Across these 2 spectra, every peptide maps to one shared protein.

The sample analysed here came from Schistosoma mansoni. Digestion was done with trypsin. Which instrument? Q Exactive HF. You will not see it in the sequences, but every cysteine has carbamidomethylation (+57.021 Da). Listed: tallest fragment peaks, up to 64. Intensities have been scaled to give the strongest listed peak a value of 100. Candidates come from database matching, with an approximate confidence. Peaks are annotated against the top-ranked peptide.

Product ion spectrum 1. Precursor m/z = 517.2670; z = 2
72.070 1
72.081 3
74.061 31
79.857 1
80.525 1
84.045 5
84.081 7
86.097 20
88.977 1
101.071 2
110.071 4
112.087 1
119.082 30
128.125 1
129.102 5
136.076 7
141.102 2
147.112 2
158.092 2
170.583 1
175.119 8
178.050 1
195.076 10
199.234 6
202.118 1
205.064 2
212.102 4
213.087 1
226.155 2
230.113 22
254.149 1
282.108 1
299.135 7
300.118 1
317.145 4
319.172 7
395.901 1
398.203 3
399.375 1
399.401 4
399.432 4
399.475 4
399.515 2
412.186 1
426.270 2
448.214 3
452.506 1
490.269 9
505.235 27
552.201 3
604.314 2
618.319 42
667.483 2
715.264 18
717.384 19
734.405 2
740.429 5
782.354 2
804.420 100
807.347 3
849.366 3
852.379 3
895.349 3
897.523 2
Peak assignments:
175.119  y_1 +R
319.172  y_3 +GS
448.214  y_4 +E
505.235  y_5 +G
618.319  y_6 +L
717.384  y_7 +V
804.420  y_8 +S
230.113  b_2 +TQ
317.145  b_3 +S
158.092  y_1-NH3
212.102  b_2-H2O
213.087  b_2-NH3
299.135  b_3-H2O
300.118  b_3-NH3
398.203  b_4-H2O
74.061  a_1
202.118  a_2
72.081  Imm-V
84.045  Imm-E-H2O
86.097  Imm-L/I
101.071  Imm-Q
112.087  Imm-R-NH3
Proposed peptide: TQSVLGEGSR - secure, 99%

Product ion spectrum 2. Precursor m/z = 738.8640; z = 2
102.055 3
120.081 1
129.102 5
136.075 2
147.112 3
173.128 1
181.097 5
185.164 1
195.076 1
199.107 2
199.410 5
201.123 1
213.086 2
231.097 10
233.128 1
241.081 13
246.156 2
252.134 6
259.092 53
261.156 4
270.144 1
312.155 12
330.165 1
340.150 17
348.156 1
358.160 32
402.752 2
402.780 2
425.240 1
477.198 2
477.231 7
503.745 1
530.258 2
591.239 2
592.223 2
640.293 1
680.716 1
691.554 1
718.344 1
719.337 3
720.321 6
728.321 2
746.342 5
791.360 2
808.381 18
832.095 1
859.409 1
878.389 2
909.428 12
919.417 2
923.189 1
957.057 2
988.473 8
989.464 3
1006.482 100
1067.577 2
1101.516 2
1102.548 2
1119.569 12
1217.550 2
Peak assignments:
147.112  y_1 +K
261.156  y_2 +N
477.231  y_4 +SE
640.293  y_5 +Y
808.381  y_7 +AP
909.428  y_8 +T
1006.482  y_9 +P
503.745  y_9²⁺
1119.569  y_10 +L
259.092  b_2 +EE
358.160  b_3 +V
129.102  y_1-H2O
719.337  y_6-H2O
720.321  y_6-NH3
791.360  y_7-NH3
988.473  y_9-H2O
989.464  y_9-NH3
1102.548  y_10-NH3
241.081  b_2-H2O
340.150  b_3-H2O
102.055  a_1
231.097  a_2
330.165  a_3
181.097  internal PT-H2O
199.107  internal PT
252.134  internal PTA-H2O
270.144  internal PTA
348.156  internal PYS
477.198  internal PYSE
530.258  internal PTAPY
591.239  internal PYSEN
136.075  Imm-Y
Proposed peptide: EEVLPTAPYSENK - secure, 99%

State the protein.
40S ribosomal protein S3 (C4Q4Q6).

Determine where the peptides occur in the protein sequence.
TQSVLGEGSR (57-66), EEVLPTAPYSENK (217-229).

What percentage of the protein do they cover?
The coverage comes to 23 of 230 residues, or 10%.